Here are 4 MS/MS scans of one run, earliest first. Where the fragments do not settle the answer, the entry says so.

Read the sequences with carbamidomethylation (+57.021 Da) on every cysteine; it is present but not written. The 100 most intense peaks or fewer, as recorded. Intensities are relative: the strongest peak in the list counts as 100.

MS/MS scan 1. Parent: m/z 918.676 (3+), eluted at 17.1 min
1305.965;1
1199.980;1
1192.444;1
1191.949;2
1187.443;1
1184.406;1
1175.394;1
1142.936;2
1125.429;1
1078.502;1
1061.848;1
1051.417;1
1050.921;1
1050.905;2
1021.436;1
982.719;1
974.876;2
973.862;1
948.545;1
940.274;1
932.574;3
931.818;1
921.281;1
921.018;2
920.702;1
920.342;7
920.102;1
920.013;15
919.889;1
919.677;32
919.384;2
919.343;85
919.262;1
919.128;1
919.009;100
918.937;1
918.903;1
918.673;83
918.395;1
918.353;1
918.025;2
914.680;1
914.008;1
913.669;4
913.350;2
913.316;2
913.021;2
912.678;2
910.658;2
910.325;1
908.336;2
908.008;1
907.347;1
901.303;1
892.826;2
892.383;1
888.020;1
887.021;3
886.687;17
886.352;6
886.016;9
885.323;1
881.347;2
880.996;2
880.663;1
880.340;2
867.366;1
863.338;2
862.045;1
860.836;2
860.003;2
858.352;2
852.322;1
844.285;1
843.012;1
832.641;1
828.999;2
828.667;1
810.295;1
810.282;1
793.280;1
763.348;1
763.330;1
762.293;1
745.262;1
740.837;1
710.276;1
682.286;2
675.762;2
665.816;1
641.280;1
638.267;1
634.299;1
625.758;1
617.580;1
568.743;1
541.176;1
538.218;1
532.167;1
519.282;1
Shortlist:
* NGSLDS(+79.97)PGKQDT(+79.97)EEDEEEDEKDK (90%)
* NGS(+79.97)LDSPGKQDT(+79.97)EEDEEEDEKDK (5%)
Intensity explained: 75%
From protein: Nuclear migration protein nudC (NUDC, Q9Y266)
Position in protein: 134-156
Peak annotations (top candidate): [(519.282, "y4"), (568.743, "y9^2+"), (634.299, "y5"), (745.262, "b13^2+"), (763.348, "y6"), (832.641, "y20^3+"), (860.836, "y14-H3PO4^2+"), (880.663, "y22^3+"), (880.996, "y22^3+ 13C"), (886.016, "precursor-H3PO4^3+"), (886.352, "precursor-H3PO4^3+ 13C"), (886.687, "precursor-H3PO4^3+ 13C2"), (887.021, "precursor-H3PO4^3+ 13C3"), (892.383, "y7"), (901.303, "y14-NH3^2+"), (912.678, "precursor-H2O^3+"), (918.673, "precursor^3+"), (919.009, "precursor^3+ 13C"), (919.343, "precursor^3+ 13C2"), (919.677, "precursor^3+ 13C3"), (931.818, "b16^2+"), (973.862, "y15^2+"), (1021.436, "y8"), (1050.905, "y17^2+"), (1142.936, "y19-H3PO4^2+")]

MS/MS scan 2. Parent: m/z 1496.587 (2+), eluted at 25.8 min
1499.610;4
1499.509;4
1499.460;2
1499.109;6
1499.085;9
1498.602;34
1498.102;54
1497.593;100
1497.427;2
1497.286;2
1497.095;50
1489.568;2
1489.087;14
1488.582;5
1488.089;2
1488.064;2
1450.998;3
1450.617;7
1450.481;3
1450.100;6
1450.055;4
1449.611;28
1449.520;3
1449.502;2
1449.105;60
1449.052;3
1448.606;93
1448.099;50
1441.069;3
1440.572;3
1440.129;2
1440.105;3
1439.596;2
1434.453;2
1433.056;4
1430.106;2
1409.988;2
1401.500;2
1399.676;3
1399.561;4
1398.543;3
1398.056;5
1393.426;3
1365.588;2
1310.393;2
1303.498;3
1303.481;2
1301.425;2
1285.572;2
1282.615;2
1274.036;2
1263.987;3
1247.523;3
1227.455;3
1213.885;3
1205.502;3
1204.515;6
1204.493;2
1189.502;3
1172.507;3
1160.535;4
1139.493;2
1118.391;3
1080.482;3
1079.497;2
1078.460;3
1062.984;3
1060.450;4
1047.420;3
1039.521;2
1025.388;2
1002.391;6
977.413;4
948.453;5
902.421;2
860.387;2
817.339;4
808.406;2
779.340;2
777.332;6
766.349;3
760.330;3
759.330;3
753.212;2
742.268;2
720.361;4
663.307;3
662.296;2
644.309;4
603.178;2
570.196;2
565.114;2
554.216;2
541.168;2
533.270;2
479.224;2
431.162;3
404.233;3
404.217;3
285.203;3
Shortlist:
* KREEEEEEEGSIMNGS(+79.97)TAEDEEQTR (55%)
* KREEEEEEEGS(+79.97)IMNGSTAEDEEQTR (20%)
* KREEEEEEEGSIMNGST(+79.97)AEDEEQTR (10%)
From protein: Nexilin (NEXN, Q0ZGT2)
Position in protein: 554-578
Peak annotations (top candidate): [(285.203, "b2"), (404.217, "y3"), (533.270, "y4"), (644.309, "y5-H2O"), (662.296, "y5"), (759.330, "y6-H2O"), (760.330, "y6-H2O 13C"), (777.332, "y6"), (977.413, "y8"), (1047.420, "y19-H3PO4^2+"), (1060.450, "y9-H2O"), (1078.460, "y9"), (1204.515, "y11-H3PO4"), (1227.455, "y10-H2O"), (1488.089, "precursor-NH3^2+"), (1488.582, "precursor-NH3^2+ 13C"), (1489.087, "precursor-NH3^2+ 13C2")]

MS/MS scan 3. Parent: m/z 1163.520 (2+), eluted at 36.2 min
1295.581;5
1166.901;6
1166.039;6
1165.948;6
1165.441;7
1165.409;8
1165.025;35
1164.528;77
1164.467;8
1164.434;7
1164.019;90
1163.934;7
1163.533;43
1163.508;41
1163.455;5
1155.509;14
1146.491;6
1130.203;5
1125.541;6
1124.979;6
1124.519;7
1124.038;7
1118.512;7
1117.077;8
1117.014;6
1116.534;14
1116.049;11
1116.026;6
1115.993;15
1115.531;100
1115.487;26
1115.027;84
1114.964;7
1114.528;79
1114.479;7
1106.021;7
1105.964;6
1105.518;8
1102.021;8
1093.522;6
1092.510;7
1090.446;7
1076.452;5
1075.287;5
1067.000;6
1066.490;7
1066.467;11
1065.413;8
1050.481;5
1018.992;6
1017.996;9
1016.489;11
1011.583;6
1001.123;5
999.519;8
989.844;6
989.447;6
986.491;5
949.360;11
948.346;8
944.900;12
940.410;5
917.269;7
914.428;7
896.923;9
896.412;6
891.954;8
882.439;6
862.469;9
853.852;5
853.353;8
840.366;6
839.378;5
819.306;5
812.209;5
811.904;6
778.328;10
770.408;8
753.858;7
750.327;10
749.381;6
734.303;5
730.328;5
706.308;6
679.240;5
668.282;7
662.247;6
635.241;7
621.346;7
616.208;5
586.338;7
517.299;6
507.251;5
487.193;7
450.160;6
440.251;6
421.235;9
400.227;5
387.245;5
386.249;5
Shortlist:
* RKTS(+79.97)DANETEDHLESLICK (80%)
* RKT(+79.97)SDANETEDHLESLICK (5%)
From protein: Nuclear cap-binding protein subunit 1 (NCBP1, Q09161)
Position in protein: 19-37
Peak annotations (top candidate): [(386.249, "b3"), (668.282, "b5"), (749.381, "y6"), (853.353, "b7"), (862.469, "y7"), (944.900, "b16-H2O^2+"), (999.519, "y8"), (1076.452, "y18-H2O^2+"), (1114.528, "precursor-H3PO4^2+"), (1115.027, "precursor-H3PO4^2+ 13C"), (1115.531, "precursor-H3PO4^2+ 13C2"), (1116.026, "precursor-H3PO4^2+ 13C3")]

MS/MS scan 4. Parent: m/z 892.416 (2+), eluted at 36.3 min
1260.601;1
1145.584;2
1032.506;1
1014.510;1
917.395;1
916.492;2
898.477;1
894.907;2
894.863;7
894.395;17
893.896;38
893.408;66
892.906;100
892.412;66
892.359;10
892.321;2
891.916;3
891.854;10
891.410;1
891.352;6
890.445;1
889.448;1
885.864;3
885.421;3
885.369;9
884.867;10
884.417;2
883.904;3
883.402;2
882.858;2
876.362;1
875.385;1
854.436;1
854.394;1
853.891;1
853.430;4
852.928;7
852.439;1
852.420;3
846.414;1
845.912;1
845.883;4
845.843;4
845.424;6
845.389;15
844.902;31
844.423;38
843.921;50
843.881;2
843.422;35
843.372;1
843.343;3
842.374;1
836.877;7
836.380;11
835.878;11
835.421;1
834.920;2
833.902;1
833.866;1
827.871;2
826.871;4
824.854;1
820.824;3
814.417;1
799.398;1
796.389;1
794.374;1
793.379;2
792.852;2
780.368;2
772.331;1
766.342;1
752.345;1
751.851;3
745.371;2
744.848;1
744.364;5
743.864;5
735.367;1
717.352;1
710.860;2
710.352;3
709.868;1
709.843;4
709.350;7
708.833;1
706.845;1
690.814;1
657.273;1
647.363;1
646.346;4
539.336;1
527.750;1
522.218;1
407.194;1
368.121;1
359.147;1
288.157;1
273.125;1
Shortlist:
* S(+79.97)LRSLEEQDQETLR (75%)
* SLRS(+79.97)LEEQDQETLR (15%)
From protein: Nestin (NES, P48681)
Position in protein: 743-756
Peak annotations (top candidate): [(539.336, "b5-H3PO4"), (646.346, "y5"), (743.864, "y12-NH3^2+"), (744.364, "y12-NH3^2+ 13C"), (766.342, "b6"), (843.422, "precursor-H3PO4^2+"), (843.921, "precursor-H3PO4^2+ 13C"), (844.423, "precursor-H3PO4^2+ 13C2"), (883.402, "precursor-H2O^2+"), (883.904, "precursor-NH3^2+"), (889.448, "y7"), (890.445, "y7 13C"), (892.412, "precursor^2+"), (892.906, "precursor^2+ 13C"), (893.408, "precursor^2+ 13C2"), (1260.601, "y10")]

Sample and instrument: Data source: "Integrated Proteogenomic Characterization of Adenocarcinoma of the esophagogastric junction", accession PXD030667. Sample: Homo sapiens. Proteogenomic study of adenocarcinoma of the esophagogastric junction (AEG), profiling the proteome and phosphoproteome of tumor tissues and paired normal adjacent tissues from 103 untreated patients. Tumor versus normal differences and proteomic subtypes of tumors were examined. The digesting enzyme was trypsin. MS instrument: autoflex.